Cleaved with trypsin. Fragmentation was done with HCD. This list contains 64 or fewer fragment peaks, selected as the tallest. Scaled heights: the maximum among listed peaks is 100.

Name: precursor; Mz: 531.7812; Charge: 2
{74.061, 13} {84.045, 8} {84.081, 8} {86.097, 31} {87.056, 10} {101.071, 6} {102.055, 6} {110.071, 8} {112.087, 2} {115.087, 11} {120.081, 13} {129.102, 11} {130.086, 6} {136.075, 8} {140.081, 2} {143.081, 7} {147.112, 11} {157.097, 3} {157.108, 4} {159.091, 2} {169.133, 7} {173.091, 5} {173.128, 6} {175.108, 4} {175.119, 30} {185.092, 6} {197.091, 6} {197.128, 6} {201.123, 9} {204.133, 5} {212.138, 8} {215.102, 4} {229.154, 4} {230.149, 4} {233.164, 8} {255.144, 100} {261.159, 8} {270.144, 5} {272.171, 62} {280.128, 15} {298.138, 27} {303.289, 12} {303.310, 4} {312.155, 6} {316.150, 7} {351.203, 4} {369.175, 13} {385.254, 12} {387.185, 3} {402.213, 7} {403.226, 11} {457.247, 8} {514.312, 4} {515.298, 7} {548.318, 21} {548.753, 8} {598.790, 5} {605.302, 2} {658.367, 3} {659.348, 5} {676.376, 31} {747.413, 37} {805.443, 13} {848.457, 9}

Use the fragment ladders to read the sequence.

Neutral precursor mass: 1061.548 Da, from m/z 531.7812 at charge 2+.

y series, C-terminal end first, starting from the mass of water plus a proton (19.018):
y1 175.119: +156.101 = R
y2 272.171: +97.052 = P
y3 385.254: +113.083 = L/I
y4 548.318: +163.064 = Y
y5 676.376: +128.058 = Q
y6 747.413: +71.037 = A
y7 848.457: +101.044 = T
Subtract the last y ion from the whole peptide (MH+): 214.10 = tentatively D + V, order unknown

b series, N-terminal end first, starting from the mass of a proton (1.007):
b2 215.102: +214.095 = tentatively D + V, order unknown
b3 316.150: +101.048 = T
b4 387.185: +71.035 = A

Partial sequence: (214.095 Da)TAQYLPR. Any L could be I.

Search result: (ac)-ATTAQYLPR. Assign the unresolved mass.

- (ac)-AT: calculated 214.095, observed 214.095
The whole peptide comes to 1061.551 Da, against 1061.548 measured.

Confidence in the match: 0.99
What each peak is: 255.144: y2-NH3 | 272.171: y2 | 747.413: y6 | 86.097: imm L/I | 676.376: y5 | 175.119: y1 | 298.138: b3-H2O | 548.318: y4 | 74.061: imm T | 369.175: b4-H2O | 385.254: y3 | 848.457: y7 | 84.045: imm Q-NH3 | 136.075: imm Y | 316.150: b3 | 197.091: b2-H2O | 101.071: imm Q | 659.348: y5-NH3 | 173.091: TA internal | 215.102: b2 | 157.108: y1-H2O | 387.185: b4 | 112.087: imm R-NH3